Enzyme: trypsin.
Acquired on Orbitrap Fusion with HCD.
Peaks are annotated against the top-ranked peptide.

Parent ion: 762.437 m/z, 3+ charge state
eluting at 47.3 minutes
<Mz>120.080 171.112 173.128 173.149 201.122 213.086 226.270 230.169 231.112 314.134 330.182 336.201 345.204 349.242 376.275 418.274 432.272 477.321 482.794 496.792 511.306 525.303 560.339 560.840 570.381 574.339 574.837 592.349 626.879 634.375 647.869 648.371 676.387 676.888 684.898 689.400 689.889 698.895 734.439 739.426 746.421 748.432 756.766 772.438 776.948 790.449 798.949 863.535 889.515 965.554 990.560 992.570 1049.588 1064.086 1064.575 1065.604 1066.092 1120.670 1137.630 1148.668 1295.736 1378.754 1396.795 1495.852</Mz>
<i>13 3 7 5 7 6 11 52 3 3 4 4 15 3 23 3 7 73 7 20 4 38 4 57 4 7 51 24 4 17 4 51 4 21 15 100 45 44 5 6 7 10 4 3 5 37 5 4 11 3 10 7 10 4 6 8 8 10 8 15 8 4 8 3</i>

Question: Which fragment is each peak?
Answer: 376.275 is y1; 477.321 is y2; 592.349 is y3; 689.400 is y4; 345.204 is y4²⁺; 790.449 is y5; 889.515 is y6; 990.560 is y7; 1137.630 is y8; 863.535 is b3; 432.272 is b3²⁺; 992.570 is b4; 496.792 is b4²⁺; 525.303 is b5²⁺; 1148.668 is b6; 574.837 is b6²⁺; 1295.736 is b7; 648.371 is b7²⁺; 698.895 is b8²⁺; 1495.852 is b9; 748.432 is b9²⁺; 798.949 is b10²⁺; 574.339 is y3-H2O; 336.201 is y4-H2O²⁺; 772.438 is y5-H2O; 689.889 is b8-H2O²⁺; 739.426 is b9-H2O²⁺; 349.242 is a1; 1120.670 is a6; 756.766 is prec-NH3³⁺; 173.128 is int. TV-CO; 201.122 is int. TV; 213.086 is int. PD; 314.134 is int. TPD; 120.080 is immonium F; 230.169 is whole tag

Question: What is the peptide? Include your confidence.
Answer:
1. [TMT6plex]-FK[TMT6plex]EEGVFTVTPDTK[TMT6plex]	confident

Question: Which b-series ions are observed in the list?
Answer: b3, b4, b5, b6, b7, b8, b9 and b10.

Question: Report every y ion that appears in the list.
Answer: y1, y2, y3, y4, y5, y6, y7 and y8.